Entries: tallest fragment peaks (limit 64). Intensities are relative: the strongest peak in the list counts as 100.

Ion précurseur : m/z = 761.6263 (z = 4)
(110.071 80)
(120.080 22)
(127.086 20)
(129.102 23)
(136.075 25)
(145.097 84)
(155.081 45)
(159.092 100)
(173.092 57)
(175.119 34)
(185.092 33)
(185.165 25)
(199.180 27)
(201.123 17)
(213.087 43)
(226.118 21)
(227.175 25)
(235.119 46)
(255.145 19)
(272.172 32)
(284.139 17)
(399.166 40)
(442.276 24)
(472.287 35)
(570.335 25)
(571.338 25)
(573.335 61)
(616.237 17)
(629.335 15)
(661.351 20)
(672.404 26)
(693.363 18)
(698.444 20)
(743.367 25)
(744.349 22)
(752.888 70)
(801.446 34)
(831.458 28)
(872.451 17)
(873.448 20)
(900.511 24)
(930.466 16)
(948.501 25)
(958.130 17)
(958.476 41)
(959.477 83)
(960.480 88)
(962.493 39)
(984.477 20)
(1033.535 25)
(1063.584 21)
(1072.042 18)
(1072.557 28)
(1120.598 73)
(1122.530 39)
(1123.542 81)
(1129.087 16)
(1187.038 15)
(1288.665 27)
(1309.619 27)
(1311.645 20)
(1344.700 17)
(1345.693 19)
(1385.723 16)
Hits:
* ATADEYHLGNLSQDLASHGYVEVTSLPR, probability 0.90
Mods: none; Molecular formula: C132H203N37O46; Calculated monoisotopic mass: 3042.4683 Da; Precursor mass error: +2.6 ppm; Share of listed intensity explained: 35%; Organism: Homo sapiens; Observed mass: 3042.476 Da
Peak assignments:
y1 175.119
y2 272.172
y4 472.287
y5 573.335
y6 672.404
y7 801.446
y8 900.511
y9 1063.584
y10 1120.598
y11(2+) 629.335
y12 1344.700
y20(2+) 1072.042
b2 173.092
y2-17 255.145
b2-18 155.081
b3-18 226.118
a2 145.097
H immonium 110.071
Y immonium 136.075
y12 M+1 1345.693

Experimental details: The material is from Homo sapiens. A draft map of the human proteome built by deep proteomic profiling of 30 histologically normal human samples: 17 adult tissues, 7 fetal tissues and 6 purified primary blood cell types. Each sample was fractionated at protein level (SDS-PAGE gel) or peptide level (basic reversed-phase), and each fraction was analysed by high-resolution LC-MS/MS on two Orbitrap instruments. Experimental condition: clinical group: histologically normal; time: adult; material: frontal cortex; extract: basic reversed-phase peptide fractionation; method: basic reversed-phase fractionation, LTQ Orbitrap Elite; fraction: 13. Dissociation method: HCD.